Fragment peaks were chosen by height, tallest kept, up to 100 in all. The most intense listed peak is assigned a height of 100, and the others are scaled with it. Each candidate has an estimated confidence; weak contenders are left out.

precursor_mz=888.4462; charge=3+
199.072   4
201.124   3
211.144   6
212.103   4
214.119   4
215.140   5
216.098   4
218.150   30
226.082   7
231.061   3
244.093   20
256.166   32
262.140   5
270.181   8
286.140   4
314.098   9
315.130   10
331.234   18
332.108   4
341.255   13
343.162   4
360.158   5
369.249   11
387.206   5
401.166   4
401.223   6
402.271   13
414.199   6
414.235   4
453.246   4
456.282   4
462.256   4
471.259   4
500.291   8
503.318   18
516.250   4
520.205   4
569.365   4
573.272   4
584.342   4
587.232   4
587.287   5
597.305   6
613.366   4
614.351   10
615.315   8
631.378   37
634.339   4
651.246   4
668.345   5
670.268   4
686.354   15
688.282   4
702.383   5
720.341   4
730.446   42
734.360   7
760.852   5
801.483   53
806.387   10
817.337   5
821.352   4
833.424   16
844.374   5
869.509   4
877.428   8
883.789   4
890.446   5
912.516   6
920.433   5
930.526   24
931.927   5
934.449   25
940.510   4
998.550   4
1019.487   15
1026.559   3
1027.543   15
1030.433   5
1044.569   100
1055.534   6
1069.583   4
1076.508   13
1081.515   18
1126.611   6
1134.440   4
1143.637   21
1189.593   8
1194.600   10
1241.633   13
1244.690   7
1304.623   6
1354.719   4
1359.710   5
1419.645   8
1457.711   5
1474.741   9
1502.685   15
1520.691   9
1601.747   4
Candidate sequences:
1. VGVIMDAFGEGLDDTVNEAVQTAIAK | confident
Mods: none
Calculated mass: 2662.3160 Da
Precursor error: +0.3 ppm
Backbone bonds with an ion: 22 of 25
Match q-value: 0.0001
Protein match: Glutamyl-tRNA(Gln) amidotransferase subunit A (gatA, P73558)
Position in protein: 257-282
Species: Synechocystis sp.
Identified fragments: y2-NH3 201.12 | internal VN 214.12 | internal NE-CO 216.10 | y2 218.15 | internal NE-H2O 226.08 | internal DD 231.06 | internal NE 244.09 | b3 256.17 | internal GVI 270.18 | internal GLD 286.14 | internal DDT-H2O 314.10 | internal NEA 315.13 | y3 331.23 | internal DDT 332.11 | a4 341.26 | internal VNE 343.16 | internal IMD 360.16 | b4 369.25 | internal GLDD 401.17 | internal GVIM 401.22 | y4 402.27 | internal VNEA 414.20 | internal QTAI 414.24 | b5 500.29 | y5 503.32 | b6-H2O 597.31 | y6-H2O 613.37 | y6-NH3 614.35 | b6 615.32 | y6 631.38 | b7-H2O 668.35 | b7 686.35 | y7 730.45 | y8 801.48 | b8 833.42 | b9 890.45 | y9-H2O 912.52 | y9 930.53 | b10 1019.49 | y10-H2O 1026.56 | y10-NH3 1027.54 | y10 1044.57 | b11 1076.51 | y11-NH3 1126.61 | y11 1143.64 | b12 1189.59 | y12 1244.69 | b13 1304.62 | y13 1359.71 | b14 1419.65 | y14-NH3 1457.71 | y14 1474.74 | b15-H2O 1502.69 | b15 1520.69 | b16-H2O 1601.75
Probably co-isolated: TLLQLTQAEAGDLLLFGAGDTATVDK, charge 3, m/z 887.80; its peaks: b2 215.14 | y2 262.14 | b4 456.28 | y4 462.26 | b5 569.37 | y6 634.34 | y8 806.39 | b8 869.51 | y9 877.43 | y10 934.45 | b9 998.55 | b10 1069.58 | y11 1081.52 | y12 1194.60 | b12 1241.63 | b13 1354.72

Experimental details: Organism: Synechocystis sp. PCC 6803 substr. GT-I. Conditions of this sample: strain: PCC 6803 substrain GT-I; material: cells; medium: BG-11; setting: turbidostat photobioreactor, artificial day-night light regime, 7% CO2. Proteolysis: trypsin. Spectra were acquired by HCD fragmentation; the instrument was Q Exactive HF.